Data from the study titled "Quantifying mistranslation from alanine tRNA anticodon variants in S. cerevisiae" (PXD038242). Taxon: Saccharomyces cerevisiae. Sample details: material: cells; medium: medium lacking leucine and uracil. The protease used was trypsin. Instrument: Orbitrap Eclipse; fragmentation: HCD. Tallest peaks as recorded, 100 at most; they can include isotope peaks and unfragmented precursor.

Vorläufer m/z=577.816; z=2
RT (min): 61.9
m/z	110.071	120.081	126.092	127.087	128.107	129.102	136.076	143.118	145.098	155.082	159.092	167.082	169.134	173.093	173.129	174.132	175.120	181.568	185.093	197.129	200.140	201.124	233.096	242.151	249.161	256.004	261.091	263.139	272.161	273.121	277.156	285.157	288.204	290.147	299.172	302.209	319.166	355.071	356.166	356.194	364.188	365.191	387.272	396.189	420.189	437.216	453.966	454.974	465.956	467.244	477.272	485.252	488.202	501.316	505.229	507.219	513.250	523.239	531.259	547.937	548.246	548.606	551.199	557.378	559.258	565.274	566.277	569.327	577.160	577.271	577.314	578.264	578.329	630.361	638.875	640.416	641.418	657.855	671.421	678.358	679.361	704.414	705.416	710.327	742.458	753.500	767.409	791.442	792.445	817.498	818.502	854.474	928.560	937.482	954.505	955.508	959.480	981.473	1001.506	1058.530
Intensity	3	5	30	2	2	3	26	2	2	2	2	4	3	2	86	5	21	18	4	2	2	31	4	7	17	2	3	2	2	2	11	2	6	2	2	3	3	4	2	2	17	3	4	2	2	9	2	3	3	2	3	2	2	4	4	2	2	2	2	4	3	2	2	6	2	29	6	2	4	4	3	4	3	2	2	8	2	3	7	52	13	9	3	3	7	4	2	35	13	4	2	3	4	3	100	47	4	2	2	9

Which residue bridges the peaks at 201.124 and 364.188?
They sit 163.064 apart, and that matches tyrosine (Y) (residue mass 163.063).

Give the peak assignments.
y7 = 954.505 | a2 = 173.129 | y5 = 678.358 | y7 iso1 = 955.508 | y6 = 791.442 | b2 = 201.124 | y4 = 565.274 | imm. Y = 136.076 | y1 = 175.120 | b3 = 364.188 | YL-CO internal = 249.161 | y5 iso1 = 679.361 | y6 iso1 = 792.445 | YL internal = 277.156 | y3 = 437.216 | IQ internal = 242.151 | y4 iso1 = 566.277 | a2 iso1 = 174.132 | imm. F = 120.081 | b4 = 477.272 | y7-NH3 = 937.482 | b3 iso1 = 365.191 | y4-NH3 = 548.246 | y2-NH3 = 273.121 | y3-NH3 = 420.189 | VY internal = 263.139 | y2 = 290.147

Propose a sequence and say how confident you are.
TVYLIQFDR
Estimated probability: 0.99

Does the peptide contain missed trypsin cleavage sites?
Count: 0.

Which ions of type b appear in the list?
b2, b3 and b4.